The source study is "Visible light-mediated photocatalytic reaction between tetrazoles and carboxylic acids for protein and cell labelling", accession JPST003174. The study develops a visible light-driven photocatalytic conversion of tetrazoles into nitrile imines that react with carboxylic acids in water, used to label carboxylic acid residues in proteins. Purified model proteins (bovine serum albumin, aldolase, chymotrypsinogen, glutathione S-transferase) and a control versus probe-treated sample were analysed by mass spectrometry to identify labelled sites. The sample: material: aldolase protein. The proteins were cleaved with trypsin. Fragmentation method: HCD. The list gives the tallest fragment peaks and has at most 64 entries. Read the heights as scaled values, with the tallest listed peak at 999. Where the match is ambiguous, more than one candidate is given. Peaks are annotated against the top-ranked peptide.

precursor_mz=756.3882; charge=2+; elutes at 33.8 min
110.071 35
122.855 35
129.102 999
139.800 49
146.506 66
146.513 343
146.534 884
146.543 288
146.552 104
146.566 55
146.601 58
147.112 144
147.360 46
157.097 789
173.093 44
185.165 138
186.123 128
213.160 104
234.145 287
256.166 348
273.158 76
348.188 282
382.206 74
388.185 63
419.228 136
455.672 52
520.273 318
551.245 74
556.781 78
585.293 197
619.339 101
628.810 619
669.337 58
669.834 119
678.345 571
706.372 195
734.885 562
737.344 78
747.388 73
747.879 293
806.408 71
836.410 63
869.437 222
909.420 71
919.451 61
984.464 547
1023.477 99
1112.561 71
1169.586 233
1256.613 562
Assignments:
ion	m/z
y1 +K	147.112
y2 +S	234.145
y3 +N	348.188
y4 +A	419.228
y5 +T	520.273
y6 +V	619.339
y7 +S	706.372
y8 +Y	869.437
y9 +D	984.464
y10 +K	1112.561
y10++	556.781
y11 +G	1169.586
y11++	585.293
y12 +S	1256.613
y12++	628.810
y13++ +V	678.345
b1 +[Carbamyl]-I	157.097
b2 +V	256.166
b7	806.408
y13-H2O++	669.337
y13-NH3++	669.834
b4-H2O	382.206
a1	129.102
parent-H2O++	747.388
parent-NH3++	747.879
int. TA	173.093
int. GK	186.123
int. SGK	273.158
int. SGKD	388.185
Sequence: [Carbamyl]-IVSGKDYSVTANSK
Reliability: strong, 90%
Molecular formula: C64H106N18O24 | Calculated mass: 1510.7627 Da | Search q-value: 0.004 | Order not shown by the fragments: none